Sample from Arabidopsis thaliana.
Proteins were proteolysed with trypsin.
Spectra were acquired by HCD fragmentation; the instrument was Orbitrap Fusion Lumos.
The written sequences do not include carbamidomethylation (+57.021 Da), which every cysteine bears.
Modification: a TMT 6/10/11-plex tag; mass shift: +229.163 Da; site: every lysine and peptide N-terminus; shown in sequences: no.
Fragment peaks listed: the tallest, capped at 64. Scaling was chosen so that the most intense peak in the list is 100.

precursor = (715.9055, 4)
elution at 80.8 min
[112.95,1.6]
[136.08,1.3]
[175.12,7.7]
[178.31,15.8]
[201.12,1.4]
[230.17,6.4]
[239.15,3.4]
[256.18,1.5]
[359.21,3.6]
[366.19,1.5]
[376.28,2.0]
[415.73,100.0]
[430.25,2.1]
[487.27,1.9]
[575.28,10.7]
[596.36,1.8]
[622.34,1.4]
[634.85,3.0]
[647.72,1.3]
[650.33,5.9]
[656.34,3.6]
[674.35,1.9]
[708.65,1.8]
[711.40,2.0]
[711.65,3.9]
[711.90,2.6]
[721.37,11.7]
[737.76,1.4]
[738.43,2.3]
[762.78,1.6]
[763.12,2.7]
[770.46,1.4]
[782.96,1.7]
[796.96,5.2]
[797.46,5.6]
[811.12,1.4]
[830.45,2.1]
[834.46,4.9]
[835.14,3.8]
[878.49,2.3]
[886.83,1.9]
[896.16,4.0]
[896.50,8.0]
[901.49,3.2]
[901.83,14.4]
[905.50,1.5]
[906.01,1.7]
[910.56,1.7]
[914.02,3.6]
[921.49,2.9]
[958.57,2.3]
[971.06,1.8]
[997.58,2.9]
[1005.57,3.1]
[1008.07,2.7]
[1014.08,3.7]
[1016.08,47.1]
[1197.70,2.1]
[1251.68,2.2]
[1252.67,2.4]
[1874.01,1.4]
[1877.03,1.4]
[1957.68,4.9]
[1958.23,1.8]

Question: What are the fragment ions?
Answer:
  175.12 y1 +R
  575.28 y5
  366.19 y6^2 +R
  830.45 y7 +V
  415.73 y7^2
  634.85 y11^2
  914.02 y14^2 +SNK
  1014.08 y16^2 +SL
  737.76 y18^3 +AI
  811.12 y20^3 +GY
  359.21 b1 +E
  430.25 b2 +A
  487.27 b3 +G
  650.33 b4 +Y
  721.37 b5 +A
  834.46 b6 +I
  921.49 b7 +S
  796.96 b11^2
  958.57 b14^2 +PLL
  1016.08 b15^2 +D
  762.78 b17^3 +VR
  896.16 b21^3
  905.50 y14-NH3^2
  1005.57 y16-NH3^2
  622.34 a4
  711.40 prec-H2O^4
  711.65 prec-NH3^4
  201.12 internal-IS
  256.18 internal-VR
  136.08 Y immonium
  230.17 cleaved tag
  711.90 prec-NH3^4 13C
  763.12 b17^3 13C
  797.46 b11^2 13C
  896.50 b21^3 13C

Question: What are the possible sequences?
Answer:
1. EAGYAISLSNKPLLDVRPSSER (confidence 0.99)

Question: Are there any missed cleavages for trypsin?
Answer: Missed cleavages: none.

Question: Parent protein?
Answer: Rhodanese-like domain-containing protein 11, chloroplastic (STR11, Q0WWT7), residues 95 to 116; the same sequence is also encoded elsewhere (other genes: 2).

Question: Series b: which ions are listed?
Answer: b1, b2, b3, b4, b5, b6, b7, b11, b14, b15, b17 and b21.